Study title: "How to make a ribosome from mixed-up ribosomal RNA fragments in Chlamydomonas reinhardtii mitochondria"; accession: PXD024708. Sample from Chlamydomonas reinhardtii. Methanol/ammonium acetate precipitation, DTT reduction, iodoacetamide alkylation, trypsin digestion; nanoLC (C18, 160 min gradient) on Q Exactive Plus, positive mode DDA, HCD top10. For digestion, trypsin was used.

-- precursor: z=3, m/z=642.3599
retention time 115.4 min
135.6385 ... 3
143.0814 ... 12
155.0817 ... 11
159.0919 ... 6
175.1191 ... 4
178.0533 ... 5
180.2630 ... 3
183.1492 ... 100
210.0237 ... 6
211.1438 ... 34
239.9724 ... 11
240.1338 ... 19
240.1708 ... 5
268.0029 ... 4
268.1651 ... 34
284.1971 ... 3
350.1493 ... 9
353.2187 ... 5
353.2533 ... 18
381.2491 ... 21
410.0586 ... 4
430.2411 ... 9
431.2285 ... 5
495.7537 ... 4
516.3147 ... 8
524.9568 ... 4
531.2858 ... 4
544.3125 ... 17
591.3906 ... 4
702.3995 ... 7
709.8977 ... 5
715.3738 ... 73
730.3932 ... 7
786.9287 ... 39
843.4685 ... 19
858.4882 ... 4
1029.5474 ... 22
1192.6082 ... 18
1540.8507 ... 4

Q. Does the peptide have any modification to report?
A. Nope.

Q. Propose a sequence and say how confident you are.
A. AAPLPGLIYWKPSTPGTR
Conf.: 0.99
Next best: none in contention

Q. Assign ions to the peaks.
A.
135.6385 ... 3 [n/a]
143.0814 ... 12 [b2]
155.0817 ... 11 [internal-PG]
159.0919 ... 6 [W immonium]
175.1191 ... 4 [y1]
178.0533 ... 5 [n/a]
180.2630 ... 3 [n/a]
183.1492 ... 100 [internal-PL-28]
210.0237 ... 6 [n/a]
211.1438 ... 34 [internal-PL]
239.9724 ... 11 [n/a]
240.1338 ... 19 [b3]
240.1708 ... 5 [n/a]
268.0029 ... 4 [n/a]
268.1651 ... 34 [internal-LPG]
284.1971 ... 3 [internal-GLI]
350.1493 ... 9 [internal-YW]
353.2187 ... 5 [b4]
353.2533 ... 18 [n/a]
381.2491 ... 21 [internal-LPGL]
410.0586 ... 4 [n/a]
430.2411 ... 9 [y4]
431.2285 ... 5 [n/a]
495.7537 ... 4 [n/a]
516.3147 ... 8 [n/a]
524.9568 ... 4 [n/a]
531.2858 ... 4 [y5]
544.3125 ... 17 [internal-PGLIY]
591.3906 ... 4 [internal-PLPGLI]
702.3995 ... 7 [n/a]
709.8977 ... 5 [y12(2+)]
715.3738 ... 73 [y7]
730.3932 ... 7 [internal-PGLIYW]
786.9287 ... 39 [y14(2+)]
843.4685 ... 19 [y8]
858.4882 ... 4 [n/a]
1029.5474 ... 22 [y9]
1192.6082 ... 18 [y10]
1540.8507 ... 4 [n/a]

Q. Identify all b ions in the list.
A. b2, b3 and b4.